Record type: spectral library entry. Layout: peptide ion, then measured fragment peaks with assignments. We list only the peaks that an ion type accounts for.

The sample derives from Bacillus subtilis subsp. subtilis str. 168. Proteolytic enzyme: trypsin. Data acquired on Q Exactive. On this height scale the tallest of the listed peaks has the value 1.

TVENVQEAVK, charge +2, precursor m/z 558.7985
1. 101.071,0.081 (imm Q)
2. 129.102,0.062 (y1-H2O)
3. 130.086,0.045 (y1-NH3)
4. 147.113,0.090 (y1)
5. 173.129,1.000 (a2)
6. 201.124,0.219 (b2)
7. 244.093,0.019 (int EN)
8. 246.180,0.012 (y2)
9. 258.109,0.016 (int QE)
10. 317.218,0.042 (y3)
11. 325.152,0.020 (int VEN-H2O)
12. 343.161,0.021 (int VEN)
13. 428.216,0.013 (int VQEA)
14. 446.261,0.043 (y4)
15. 574.317,0.055 (y5)
16. 673.392,0.031 (y6)
17. 787.429,0.058 (y7)
18. 898.455,0.046 (y8-H2O)
19. 916.472,0.281 (y8)
Assignment confidence: high

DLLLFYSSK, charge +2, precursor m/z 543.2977
1. 120.081,0.275 (imm F)
2. 129.102,0.143 (y1-H2O)
3. 136.076,0.094 (imm Y)
4. 201.123,1.000 (a2)
5. 229.118,0.642 (b2)
6. 321.176,0.139 (y3)
7. 342.202,0.108 (b3)
8. 484.237,0.170 (y4)
9. 631.307,0.219 (y5)
10. 744.387,0.282 (y6)
11. 857.477,0.205 (y7)
Assignment confidence: high

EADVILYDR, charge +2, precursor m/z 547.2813
1. 102.055,0.106 (a1)
2. 112.087,0.022 (imm R-NH3)
3. 136.076,0.292 (imm Y)
4. 158.092,0.049 (y1-NH3)
5. 159.077,0.026 (int AD-CO)
6. 173.092,0.289 (a2)
7. 175.119,0.577 (y1)
8. 183.077,0.233 (b2-H2O)
9. 185.165,0.060 (int VI-CO)
10. 187.071,0.023 (int AD)
11. 187.108,0.207 (int DV-CO)
12. 199.181,0.061 (int IL-CO)
13. 201.087,0.064 (b2)
14. 213.160,0.016 (int VI)
15. 215.103,0.047 (int DV)
16. 227.176,0.044 (int IL)
17. 273.120,0.061 (y2-NH3)
18. 286.140,0.022 (int ADV)
19. 290.146,0.099 (y2)
20. 298.104,0.370 (b3-H2O)
21. 316.115,0.238 (b3)
22. 328.186,0.045 (int DVI)
23. 387.187,0.089 (a4)
24. 397.173,0.279 (b4-H2O)
25. 415.185,0.062 (b4)
26. 436.182,0.075 (y3-NH3)
27. 453.211,0.377 (y3)
28. 510.254,0.033 (b5-H2O)
29. 549.266,0.031 (y4-NH3)
30. 566.294,1.000 (y4)
31. 679.380,0.958 (y5)
32. 778.449,0.207 (y6)
33. 893.476,0.339 (y7)
34. 964.510,0.034 (y8)
Assignment confidence: high